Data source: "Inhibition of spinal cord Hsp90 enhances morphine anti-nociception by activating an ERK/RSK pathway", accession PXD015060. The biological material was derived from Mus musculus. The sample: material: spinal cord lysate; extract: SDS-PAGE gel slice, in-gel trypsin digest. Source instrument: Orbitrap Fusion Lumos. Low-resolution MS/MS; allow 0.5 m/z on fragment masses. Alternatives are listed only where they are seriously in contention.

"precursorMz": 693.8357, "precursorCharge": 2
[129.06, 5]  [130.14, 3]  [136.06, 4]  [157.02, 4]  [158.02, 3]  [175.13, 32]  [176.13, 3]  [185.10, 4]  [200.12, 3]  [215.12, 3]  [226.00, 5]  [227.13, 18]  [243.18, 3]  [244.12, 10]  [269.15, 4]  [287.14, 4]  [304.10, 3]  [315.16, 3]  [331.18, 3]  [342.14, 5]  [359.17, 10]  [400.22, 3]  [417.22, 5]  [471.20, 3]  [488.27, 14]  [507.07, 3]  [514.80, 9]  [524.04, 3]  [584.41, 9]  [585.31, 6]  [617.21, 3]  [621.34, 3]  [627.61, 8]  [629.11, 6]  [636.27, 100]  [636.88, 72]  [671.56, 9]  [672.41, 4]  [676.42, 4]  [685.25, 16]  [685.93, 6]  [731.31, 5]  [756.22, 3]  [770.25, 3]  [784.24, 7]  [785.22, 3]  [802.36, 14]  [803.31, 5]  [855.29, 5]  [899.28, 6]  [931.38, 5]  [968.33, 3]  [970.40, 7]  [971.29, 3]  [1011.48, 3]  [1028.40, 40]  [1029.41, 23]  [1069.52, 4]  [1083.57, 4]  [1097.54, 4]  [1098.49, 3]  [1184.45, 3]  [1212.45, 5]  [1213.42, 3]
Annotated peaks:
1028.40	b8
175.13	y1
1029.41	b8 isotope
802.36	y7
488.27	y4
359.17	y3
514.80	b8++
970.40	y9-NH3
731.31	y6
1212.45	b10
342.14	y3-NH3
803.31	y7 isotope
157.02	y1-H2O
400.22	b2
1213.42	b10 isotope
971.29	y9-NH3 isotope
1011.48	b8-NH3
Call: Y[Phospho]RANASREALR, 99%
Mods: phosphorylation on Y1; Monoisotopic mass: 1385.6565 Da; Error: +0.2 ppm; Backbone bonds with an ion: 6 of 10; From protein: Carbohydrate sulfotransferase 8 (Chst8, Q8BQ86); Protein positions: 284-294; Taxon: Mus musculus; Observed mass: 1385.657 Da; Residues the ladder does not order: Y1-R2, A3-N4, S6-R7, A9-L10